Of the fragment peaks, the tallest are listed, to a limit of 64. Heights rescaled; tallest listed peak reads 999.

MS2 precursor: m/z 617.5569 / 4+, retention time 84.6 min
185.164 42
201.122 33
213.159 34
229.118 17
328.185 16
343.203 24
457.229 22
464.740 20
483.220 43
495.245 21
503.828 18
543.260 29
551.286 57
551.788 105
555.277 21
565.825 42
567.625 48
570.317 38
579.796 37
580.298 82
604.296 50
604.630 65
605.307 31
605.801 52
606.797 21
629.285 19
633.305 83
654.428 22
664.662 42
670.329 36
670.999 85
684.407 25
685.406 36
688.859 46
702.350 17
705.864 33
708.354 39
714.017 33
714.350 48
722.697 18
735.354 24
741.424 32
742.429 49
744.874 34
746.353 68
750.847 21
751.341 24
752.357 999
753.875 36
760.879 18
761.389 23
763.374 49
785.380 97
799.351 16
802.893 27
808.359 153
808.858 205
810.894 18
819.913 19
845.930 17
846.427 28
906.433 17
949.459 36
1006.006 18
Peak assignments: 555.277 y9++, 605.801 y10++ +T, 705.864 y12++ +SL, 763.374 y13++ +D, 819.913 y14++ +L, 604.296 y16+++ +GD, 949.459 y17++ +S, 633.305 y17+++, 1006.006 y18++ +L, 670.999 y18+++, 714.017 y19+++ +E, 752.357 y20+++ +D, 785.380 y21+++ +V, 213.159 b2 +IV, 328.185 b3 +D, 457.229 b4 +E, 570.317 b5 +L, 185.164 a2, 201.122 internal LS, 229.118 internal DL, 604.630 y16+++ M+1, 714.350 y19+++ M+1
Best hit: IVDELSGDLDSLTAMRDDFARK - firm
Modifications: none
Calculated monoisotopic mass: 2466.2061 Da
Precursor error: -3.1 ppm
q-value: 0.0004
Measured neutral mass: 2466.198 Da

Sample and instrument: Protease: trypsin. Fragmentation by CID; spectra measured on LTQ Orbitrap Velos.